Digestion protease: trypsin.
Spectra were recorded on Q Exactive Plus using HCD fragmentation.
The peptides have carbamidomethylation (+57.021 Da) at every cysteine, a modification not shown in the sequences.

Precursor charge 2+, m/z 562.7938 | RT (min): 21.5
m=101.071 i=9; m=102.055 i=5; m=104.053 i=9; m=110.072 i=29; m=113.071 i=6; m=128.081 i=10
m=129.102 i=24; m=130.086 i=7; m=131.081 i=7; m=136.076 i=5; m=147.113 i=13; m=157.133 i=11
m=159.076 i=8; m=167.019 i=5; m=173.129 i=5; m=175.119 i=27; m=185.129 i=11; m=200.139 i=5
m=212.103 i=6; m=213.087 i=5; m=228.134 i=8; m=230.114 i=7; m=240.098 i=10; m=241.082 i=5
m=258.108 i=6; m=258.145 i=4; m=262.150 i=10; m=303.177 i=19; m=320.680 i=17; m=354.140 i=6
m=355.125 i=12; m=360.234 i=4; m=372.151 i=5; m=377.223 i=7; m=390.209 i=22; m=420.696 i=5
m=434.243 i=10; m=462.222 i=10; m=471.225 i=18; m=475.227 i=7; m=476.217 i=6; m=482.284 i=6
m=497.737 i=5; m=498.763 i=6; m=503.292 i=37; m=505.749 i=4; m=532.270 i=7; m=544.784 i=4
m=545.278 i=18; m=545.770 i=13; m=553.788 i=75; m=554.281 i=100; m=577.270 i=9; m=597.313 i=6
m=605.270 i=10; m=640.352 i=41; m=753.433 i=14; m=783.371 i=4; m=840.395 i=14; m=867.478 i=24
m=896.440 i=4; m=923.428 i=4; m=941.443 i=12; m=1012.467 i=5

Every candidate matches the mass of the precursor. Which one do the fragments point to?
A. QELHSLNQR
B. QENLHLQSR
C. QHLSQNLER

B, namely QENLHLQSR. The b and y ion matches total 6 for A, 13 for B and 2 for C.

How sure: 0.99
Assigned peaks: 101.07 a(1) | 102.06 E immonium | 110.07 H immonium | 175.12 y(1) | 200.14 NL-CO internal | 228.13 NL internal | 230.11 a(2) | 240.10 b(2)-H2O | 241.08 b(2)-NH3 | 258.11 b(2) | 262.15 y(2) | 320.68 y(5)++ | 354.14 b(3)-H2O | 355.13 b(3)-NH3 | 372.15 b(3) | 377.22 y(6)++ | 390.21 y(3) | 434.24 y(7)++ | 498.76 y(8)++ | 503.29 y(4) | 553.79 precursor-H2O++ | 554.28 precursor-NH3++ | 605.27 b(5)-NH3 | 640.35 y(5) | 753.43 y(6) | 867.48 y(7)